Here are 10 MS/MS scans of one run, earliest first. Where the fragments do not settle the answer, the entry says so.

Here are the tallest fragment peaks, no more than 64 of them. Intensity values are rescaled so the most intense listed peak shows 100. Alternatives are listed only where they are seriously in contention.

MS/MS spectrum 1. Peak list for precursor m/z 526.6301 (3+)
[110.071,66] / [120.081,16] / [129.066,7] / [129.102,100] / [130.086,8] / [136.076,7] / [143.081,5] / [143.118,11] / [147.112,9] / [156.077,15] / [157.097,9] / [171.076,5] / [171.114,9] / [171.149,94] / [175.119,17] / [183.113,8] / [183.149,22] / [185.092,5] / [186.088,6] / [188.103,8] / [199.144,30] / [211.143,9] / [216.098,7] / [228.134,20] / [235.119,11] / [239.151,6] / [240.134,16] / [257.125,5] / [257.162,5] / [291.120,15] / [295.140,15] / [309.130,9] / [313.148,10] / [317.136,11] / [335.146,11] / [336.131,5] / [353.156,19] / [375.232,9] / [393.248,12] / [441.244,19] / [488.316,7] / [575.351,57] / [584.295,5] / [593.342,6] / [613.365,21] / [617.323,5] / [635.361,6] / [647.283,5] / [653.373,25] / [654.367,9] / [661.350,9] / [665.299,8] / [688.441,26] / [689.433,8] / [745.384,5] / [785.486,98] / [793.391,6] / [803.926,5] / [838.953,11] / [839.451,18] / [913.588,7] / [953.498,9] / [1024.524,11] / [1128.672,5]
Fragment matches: 175.119 y1 +R, 375.232 y3 +TV, 488.316 y4 +I, 575.351 y5 +S, 688.441 y6 +L, 785.486 y7 +P, 393.248 y7^2, 913.588 y8 +K, 1128.672 y10 +SQ, 613.365 y11^2 +P, 216.098 b2 +NT, 353.156 b3 +H, 665.299 b6 +PSQ, 793.391 b7 +K, 257.162 y2-NH3, 335.146 b3-H2O, 336.131 b3-NH3, 647.283 b6-H2O, 188.103 a2, 295.140 int(PSQ-H2O), 313.148 int(PSQ), 441.244 int(PSQK), 110.071 imm H
Match: NTHPSQKPLSITVR - 99%

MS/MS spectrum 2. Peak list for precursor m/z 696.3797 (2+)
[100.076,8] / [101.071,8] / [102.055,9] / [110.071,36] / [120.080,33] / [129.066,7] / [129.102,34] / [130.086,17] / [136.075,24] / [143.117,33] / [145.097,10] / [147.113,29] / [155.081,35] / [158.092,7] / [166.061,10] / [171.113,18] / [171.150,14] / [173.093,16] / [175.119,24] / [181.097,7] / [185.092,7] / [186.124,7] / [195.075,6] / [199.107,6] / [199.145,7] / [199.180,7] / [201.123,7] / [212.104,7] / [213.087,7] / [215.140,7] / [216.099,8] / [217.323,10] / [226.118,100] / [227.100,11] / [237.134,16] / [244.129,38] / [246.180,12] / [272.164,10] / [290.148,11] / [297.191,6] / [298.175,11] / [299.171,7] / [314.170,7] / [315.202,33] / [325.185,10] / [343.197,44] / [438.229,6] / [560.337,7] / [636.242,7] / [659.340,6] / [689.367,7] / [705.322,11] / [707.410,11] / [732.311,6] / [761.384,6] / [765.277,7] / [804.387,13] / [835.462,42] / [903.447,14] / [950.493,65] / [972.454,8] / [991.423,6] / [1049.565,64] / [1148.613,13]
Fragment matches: 147.113 y1 +K, 246.180 y2 +V, 560.337 y4 +K[Carbamidomethyl]E, 707.410 y5 +F, 835.462 y7 +GA, 950.493 y8 +D, 1049.565 y9 +V, 1148.613 y10 +V, 173.093 b2 +AT, 244.129 b3 +A, 343.197 b4 +V, 129.102 y1-H2O, 130.086 y1-NH3, 155.081 b2-H2O, 226.118 b3-H2O, 325.185 b4-H2O, 145.097 a2, 315.202 a4, 101.071 int(GA-CO), 129.066 int(GA), 143.117 int(AV-CO), 171.113 int(AV), 171.150 int(VV-CO), 199.145 int(VV), 314.170 int(VVD), 102.055 imm E, 120.080 imm F
Match: ATAVVDGAFK[Carbamidomethyl]EVK - 60%; or ATAVVDGAFKE[Carbamidomethyl]VK - 15%
The peaks do not settle the modification site.

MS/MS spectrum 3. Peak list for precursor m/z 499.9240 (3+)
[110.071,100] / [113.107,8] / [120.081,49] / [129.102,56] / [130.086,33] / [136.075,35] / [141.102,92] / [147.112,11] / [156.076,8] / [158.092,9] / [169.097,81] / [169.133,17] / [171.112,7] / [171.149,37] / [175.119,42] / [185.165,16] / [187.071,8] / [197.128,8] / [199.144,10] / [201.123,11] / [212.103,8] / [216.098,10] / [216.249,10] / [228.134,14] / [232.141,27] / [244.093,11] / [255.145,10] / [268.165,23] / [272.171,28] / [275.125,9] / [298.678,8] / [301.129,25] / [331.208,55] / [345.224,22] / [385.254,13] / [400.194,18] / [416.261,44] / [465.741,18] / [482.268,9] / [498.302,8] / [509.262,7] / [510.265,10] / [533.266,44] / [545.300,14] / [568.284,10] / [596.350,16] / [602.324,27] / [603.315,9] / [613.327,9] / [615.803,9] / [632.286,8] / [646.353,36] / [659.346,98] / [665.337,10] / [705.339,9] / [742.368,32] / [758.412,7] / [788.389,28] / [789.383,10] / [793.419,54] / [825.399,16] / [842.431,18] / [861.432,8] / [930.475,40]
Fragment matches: 175.119 y1 +R, 331.208 y3 +GV, 533.266 y5 +SD, 646.353 y6 +I, 793.419 y7 +F, 930.475 y8 +H, 465.741 y8^2, 615.803 y10^2 +YH, 665.337 y11^2 +V, 169.097 b2 +[Delta:H(2)C(2)]-AA, 268.165 b3 +V, 568.284 b5 +YH, 705.339 b6 +H, 158.092 y1-NH3, 141.102 a2, 171.112 int(AV), 201.123 int(IS), 275.125 int(HH), 301.129 int(YH), 400.194 int(VYH), 110.071 imm H, 120.081 imm F, 136.075 imm Y
Match: [Delta:H(2)C(2)]-AAVYHHFISDGVR - 85%

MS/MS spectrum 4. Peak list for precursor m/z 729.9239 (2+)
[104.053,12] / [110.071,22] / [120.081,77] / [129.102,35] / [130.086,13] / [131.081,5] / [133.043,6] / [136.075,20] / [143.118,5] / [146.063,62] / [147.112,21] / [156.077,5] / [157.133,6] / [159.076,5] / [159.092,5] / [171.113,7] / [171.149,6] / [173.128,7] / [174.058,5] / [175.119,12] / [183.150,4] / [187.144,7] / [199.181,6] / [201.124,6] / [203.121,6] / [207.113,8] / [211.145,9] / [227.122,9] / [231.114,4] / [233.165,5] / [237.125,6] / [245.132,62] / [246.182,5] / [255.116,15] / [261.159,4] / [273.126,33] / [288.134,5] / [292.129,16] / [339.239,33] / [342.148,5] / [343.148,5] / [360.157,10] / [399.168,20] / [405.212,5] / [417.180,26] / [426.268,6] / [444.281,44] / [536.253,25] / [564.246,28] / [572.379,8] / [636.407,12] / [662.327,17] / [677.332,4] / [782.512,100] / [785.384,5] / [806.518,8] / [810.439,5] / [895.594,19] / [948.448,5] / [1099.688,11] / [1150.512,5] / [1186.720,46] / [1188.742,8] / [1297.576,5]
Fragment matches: 147.112 y1 +K, 246.182 y2 +V, 444.281 y4 +PT, 572.379 y5 +K, 782.512 y7 +PL, 895.594 y8 +I, 1099.688 y10 +GF, 1186.720 y11 +S, 174.058 b1 +[Acetyl]-M, 273.126 b2 +V, 360.157 b3 +S, 417.180 b4 +G, 564.246 b5 +F, 677.332 b6 +I, 129.102 y1-H2O, 130.086 y1-NH3, 426.268 y4-H2O, 255.116 b2-H2O, 342.148 b3-H2O, 399.168 b4-H2O, 146.063 a1, 245.132 a2, 536.253 a5, 173.128 int(TV-CO), 183.150 int(IP-CO), 201.124 int(TV), 211.145 int(IP), 233.165 int(FI-CO), 261.159 int(FI), 292.129 int(SGF), 339.239 int(PLK), 405.212 int(SGFI), 636.407 int(PLKPTV), 104.053 imm M, 120.081 imm F
Match: [Acetyl]-MVSGFIPLKPTVK - 85%

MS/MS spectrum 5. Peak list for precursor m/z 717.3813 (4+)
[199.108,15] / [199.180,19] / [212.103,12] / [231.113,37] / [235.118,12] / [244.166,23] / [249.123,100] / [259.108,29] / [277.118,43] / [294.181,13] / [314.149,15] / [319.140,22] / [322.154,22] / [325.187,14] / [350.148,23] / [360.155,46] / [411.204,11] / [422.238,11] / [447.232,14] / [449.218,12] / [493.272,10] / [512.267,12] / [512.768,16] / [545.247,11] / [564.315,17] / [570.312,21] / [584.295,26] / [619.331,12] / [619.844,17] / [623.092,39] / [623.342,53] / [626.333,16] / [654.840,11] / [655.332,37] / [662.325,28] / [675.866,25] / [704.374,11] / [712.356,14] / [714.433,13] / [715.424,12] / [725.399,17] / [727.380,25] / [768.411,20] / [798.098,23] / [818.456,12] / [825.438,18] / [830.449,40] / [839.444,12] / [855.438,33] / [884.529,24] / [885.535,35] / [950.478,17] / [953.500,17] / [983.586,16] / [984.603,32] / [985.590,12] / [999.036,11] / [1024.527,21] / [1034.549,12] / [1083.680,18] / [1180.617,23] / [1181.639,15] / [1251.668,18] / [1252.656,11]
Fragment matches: 319.140 y2 +YH, 447.232 y3 +K, 584.295 y4 +H, 655.332 y5 +A, 768.411 y6 +L, 839.444 y7 +A, 953.500 y8 +N, 1024.527 y9 +A, 512.768 y9^2, 1180.617 y11 +GV, 1251.668 y12 +A, 626.333 y12^2, 675.866 y13^2 +V, 725.399 y14^2 +V, 999.036 y18^2, 1034.549 y19^2 +A, 798.098 y22^3 +PVQ, 830.449 y23^3 +P, 623.092 y23^4, 277.118 b2 +EF, 259.108 b2-H2O, 360.155 b3-H2O, 249.123 a2, 199.108 int(TP), 294.181 int(PPV), 325.187 int(PVQ), 422.238 int(PPVQ), 493.272 int(PPVQA), 564.315 int(PPVQAA), 623.342 y23^4 13C
Match: EFTPPVQAAYQK[Carbamidomethyl]VVAGVANALAHKYH - 70%

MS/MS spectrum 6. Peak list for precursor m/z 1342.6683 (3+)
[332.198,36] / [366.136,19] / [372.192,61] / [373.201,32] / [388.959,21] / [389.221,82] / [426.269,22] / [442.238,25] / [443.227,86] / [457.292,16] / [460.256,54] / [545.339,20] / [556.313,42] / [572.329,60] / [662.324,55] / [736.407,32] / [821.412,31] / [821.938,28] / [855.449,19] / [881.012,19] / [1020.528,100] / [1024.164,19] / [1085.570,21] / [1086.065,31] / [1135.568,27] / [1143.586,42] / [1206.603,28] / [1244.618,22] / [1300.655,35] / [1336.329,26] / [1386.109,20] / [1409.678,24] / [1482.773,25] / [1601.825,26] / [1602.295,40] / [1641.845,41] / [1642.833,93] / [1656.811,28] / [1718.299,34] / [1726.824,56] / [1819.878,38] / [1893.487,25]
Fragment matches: 572.329 y4, 1020.528 y8, 1135.568 y9 +N[Deamidated], 1206.603 y10 +A, 1642.833 y14, 1086.065 y18^2, 1143.586 y19^2 +D, 1244.618 y21^2 +SD, 1726.824 y30^2, 389.221 b3 +QLF, 460.256 b4 +A, 736.407 b6 +LY, 372.192 b3-NH3, 442.238 b4-H2O, 443.227 b4-NH3, 556.313 b5-NH3, 1718.299 b31-H2O^2, 1336.329 parent-H2O^3, 332.198 int(LFA)
Match: QLFALYSGNDVTDISDDRFPKPPEIAN[Deamidated]GYVEHLFR selected as M+1 - 90%

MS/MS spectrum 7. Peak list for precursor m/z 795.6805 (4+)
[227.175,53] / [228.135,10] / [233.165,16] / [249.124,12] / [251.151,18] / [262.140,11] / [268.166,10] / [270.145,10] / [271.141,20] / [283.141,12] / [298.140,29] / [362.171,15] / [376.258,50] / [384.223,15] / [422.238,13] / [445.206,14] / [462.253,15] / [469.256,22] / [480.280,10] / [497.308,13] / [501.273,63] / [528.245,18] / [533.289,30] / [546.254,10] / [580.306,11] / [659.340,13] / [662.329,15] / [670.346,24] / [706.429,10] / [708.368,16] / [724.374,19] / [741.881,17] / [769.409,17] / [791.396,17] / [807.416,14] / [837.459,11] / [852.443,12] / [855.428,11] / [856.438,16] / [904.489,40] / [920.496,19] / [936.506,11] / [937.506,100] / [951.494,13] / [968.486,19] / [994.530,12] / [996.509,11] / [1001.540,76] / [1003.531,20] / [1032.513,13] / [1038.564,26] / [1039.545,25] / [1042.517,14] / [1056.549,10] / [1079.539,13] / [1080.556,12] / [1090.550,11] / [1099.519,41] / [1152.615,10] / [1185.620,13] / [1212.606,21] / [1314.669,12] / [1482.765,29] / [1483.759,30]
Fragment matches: none
Match: not identified

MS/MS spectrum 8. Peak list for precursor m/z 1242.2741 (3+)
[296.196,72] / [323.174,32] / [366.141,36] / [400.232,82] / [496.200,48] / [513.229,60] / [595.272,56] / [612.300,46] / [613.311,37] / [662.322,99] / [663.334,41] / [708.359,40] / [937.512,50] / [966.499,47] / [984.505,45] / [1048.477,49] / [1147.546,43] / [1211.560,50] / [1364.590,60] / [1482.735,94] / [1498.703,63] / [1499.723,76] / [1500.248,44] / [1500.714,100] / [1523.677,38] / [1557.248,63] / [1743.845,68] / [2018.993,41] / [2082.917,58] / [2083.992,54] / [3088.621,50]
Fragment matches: 400.232 y3 +PQR, 1048.477 y9, 1211.560 y10 +Y, 1498.703 y12 +TW, 1499.723 y26^2, 513.229 b5, 612.300 b6 +V, 1147.546 y10-CH4SO, 2018.993 y18-CH4SO, 496.200 b5-NH3, 595.272 b6-NH3, 708.359 b7-NH3, 296.196 int(PVV)
Match: DNSPVVLAC[Carbamidomethyl]LITGYHPTSVTVTWYM[Oxidation]GTQSQPQR selected as M+2 - 60%

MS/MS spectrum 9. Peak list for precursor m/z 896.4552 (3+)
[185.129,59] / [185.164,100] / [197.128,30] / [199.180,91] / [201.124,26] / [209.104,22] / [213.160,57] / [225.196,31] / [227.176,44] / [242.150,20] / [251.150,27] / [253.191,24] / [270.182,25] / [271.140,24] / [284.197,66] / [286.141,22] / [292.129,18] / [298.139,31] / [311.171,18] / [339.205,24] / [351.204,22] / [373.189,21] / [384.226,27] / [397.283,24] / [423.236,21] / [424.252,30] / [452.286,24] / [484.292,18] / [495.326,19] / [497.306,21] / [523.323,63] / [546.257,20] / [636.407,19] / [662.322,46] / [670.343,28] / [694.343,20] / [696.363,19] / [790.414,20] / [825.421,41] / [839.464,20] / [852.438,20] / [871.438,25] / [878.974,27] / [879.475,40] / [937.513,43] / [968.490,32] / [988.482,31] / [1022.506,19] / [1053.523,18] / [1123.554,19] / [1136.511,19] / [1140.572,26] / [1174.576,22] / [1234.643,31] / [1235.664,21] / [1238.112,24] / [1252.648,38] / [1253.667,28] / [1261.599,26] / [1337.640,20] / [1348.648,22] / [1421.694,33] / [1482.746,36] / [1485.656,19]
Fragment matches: 825.421 y7, 988.482 y8 +Y, 1174.576 y9 +W, 1261.599 y10 +S, 1348.648 y11 +S, 1022.506 y17^2, 213.160 b2 +VL, 185.164 a2
Match: VLPGFENILFAHSSWYTYAAMLR selected as M+1 - 90%

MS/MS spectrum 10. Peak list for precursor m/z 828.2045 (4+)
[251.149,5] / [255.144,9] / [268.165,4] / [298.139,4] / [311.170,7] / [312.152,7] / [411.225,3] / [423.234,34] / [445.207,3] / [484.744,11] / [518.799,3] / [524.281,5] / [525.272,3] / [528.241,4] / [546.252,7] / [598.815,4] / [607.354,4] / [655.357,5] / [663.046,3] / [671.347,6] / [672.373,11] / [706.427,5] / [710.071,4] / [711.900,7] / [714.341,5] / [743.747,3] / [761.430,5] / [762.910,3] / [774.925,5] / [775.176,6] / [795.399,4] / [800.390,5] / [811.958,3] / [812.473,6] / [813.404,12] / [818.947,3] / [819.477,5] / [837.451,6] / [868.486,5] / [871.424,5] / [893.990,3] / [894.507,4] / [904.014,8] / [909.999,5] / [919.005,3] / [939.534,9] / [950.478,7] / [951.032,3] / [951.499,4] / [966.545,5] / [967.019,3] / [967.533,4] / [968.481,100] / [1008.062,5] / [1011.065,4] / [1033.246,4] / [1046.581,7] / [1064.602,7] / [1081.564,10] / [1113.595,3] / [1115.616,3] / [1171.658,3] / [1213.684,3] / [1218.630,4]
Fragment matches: 255.144 y2 +VH, 423.234 y4 +PA, 524.281 y5 +T, 671.347 y6 +F, 800.390 y7 +E, 871.424 y8 +A, 968.481 y9 +P, 484.744 y9^2, 1081.564 y10 +L, 1218.630 y11 +H, 837.451 y16^2, 893.990 y17^2 +L, 312.152 b3 +VDP, 411.225 b4 +V, 525.272 b5 +N, 818.947 b14^2, 868.486 b15^2 +V, 919.005 b16^2 +T, 1011.065 b18^2 +LA, 1046.581 b19^2 +A, 743.747 b20^3 +H, 1171.658 b21^2 +L, 950.478 y9-H2O, 909.999 b16-H2O^2, 966.545 b17-H2O^2, 967.019 b17-NH3^2, 251.149 int(HL), 268.165 int(PAV), 298.139 int(PAE), 311.170 int(PVN), 445.207 int(PAEF), 546.252 int(PAEFT)
Match: VDPVNFKLLSHC[Carbamidomethyl]LLVTLAAHLPAEFTPAVH - 99%

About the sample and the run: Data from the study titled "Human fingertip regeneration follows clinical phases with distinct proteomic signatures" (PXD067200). The sample was sourced from Homo sapiens. Conditions of this sample: material: wound fluid; clinical group: fingertip amputation wound; treatment: silicone finger cap. Digested with trypsin. Instrument of acquisition: Q Exactive HF.